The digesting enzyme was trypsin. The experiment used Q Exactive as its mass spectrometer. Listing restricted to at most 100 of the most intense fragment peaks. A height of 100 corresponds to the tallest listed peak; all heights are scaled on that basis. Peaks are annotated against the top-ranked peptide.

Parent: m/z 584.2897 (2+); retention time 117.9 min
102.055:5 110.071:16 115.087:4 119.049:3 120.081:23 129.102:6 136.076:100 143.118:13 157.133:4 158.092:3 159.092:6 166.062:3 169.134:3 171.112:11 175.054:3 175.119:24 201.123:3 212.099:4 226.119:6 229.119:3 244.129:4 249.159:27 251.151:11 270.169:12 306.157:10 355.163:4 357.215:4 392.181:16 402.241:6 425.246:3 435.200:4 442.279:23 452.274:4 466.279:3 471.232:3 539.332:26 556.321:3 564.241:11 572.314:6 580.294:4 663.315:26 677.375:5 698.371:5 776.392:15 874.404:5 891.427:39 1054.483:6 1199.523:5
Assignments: y1 +R = 175.119 | y2 +M = 306.157 | y3 +E = 435.200 | y4 +E = 564.241 | y5 +V = 663.315 | y6 +I = 776.392 | y7 +D = 891.427 | y8 +Y = 1054.483 | b3 +LYD = 392.181 | y1-NH3 = 158.092 | y7-NH3 = 874.404 | a2 = 249.159 | int. DI-CO = 201.123 | int. DI = 229.119 | imm. E = 102.055 | imm. Y = 136.076
Candidate peptides: {"LYDIVEEMR": "high"}
Modified residues: none; Elemental formula: C51H82N12O17S; Monoisotopic mass: 1166.5642 Da; Explained intensity: 55%; Bond coverage: 8 of 8; Neutral mass: 1166.565 Da; Order not shown by the fragments: none